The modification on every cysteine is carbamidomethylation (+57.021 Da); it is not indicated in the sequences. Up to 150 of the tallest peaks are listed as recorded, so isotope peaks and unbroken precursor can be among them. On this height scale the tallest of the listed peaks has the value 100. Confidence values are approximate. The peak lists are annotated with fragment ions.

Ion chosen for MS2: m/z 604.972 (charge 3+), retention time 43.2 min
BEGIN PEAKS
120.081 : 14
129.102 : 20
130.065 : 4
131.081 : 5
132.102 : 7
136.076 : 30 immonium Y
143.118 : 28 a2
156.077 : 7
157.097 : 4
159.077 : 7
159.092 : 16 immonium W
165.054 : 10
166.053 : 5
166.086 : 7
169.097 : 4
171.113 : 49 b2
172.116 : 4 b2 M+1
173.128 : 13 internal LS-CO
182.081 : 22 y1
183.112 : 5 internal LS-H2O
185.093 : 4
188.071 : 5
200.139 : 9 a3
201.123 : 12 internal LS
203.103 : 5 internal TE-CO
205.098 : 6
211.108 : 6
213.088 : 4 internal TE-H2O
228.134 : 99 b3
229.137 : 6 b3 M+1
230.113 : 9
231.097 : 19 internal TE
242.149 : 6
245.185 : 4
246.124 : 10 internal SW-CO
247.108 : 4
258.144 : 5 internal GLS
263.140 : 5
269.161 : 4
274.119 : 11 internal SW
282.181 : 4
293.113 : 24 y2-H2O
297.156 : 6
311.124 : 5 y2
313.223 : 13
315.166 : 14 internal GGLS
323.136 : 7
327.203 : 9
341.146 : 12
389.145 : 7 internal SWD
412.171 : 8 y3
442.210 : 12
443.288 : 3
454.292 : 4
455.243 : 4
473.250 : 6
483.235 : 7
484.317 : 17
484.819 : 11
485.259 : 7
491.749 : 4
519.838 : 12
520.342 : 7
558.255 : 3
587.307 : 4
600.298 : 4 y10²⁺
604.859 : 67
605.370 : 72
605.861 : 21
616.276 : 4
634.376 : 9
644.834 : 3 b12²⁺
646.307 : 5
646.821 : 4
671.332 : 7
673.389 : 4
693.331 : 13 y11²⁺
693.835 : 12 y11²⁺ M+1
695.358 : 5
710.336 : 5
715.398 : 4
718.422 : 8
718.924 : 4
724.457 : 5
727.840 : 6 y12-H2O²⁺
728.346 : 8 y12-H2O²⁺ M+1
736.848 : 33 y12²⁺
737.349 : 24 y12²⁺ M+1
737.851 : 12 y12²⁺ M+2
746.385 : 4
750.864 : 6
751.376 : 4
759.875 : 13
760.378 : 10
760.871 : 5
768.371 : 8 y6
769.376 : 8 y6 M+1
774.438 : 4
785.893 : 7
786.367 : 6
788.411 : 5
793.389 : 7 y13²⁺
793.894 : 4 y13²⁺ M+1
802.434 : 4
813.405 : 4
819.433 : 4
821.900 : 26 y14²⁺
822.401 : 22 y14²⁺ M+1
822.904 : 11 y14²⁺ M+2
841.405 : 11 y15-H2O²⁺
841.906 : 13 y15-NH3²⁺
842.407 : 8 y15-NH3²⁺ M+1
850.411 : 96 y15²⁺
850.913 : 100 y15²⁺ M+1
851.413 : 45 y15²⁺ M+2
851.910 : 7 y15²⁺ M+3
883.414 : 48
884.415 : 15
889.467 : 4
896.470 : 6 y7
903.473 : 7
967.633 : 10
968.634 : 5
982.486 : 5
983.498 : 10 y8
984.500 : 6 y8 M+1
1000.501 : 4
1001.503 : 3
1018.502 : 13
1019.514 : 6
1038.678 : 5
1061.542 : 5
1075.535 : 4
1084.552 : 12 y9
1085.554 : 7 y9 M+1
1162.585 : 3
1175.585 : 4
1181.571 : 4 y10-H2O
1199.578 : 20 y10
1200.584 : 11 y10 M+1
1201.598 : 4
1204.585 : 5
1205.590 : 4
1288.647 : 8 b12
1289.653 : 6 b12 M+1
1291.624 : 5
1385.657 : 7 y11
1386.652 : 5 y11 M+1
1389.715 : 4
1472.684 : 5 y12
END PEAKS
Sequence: IGGLSWDTSKKDLTEY
Match confidence: 99%
Modified residues: none; Molecular formula: C81H125N19O28; Theoretical neutral mass: 1811.8941 Da; Backbone bonds with an ion: 14 of 15; From protein: Heterogeneous nuclear ribonucleoprotein D-like (HNRNPDL, O14979); Residues: 152-167; Organism: Homo sapiens

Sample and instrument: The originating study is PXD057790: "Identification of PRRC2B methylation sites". The sample under study is from Homo sapiens. Experimental condition: strain: HEK 293T; extract: chymotrypsin digest. The protease used was chymotrypsin. Fragmentation was carried out by HCD, with Q Exactive as the instrument.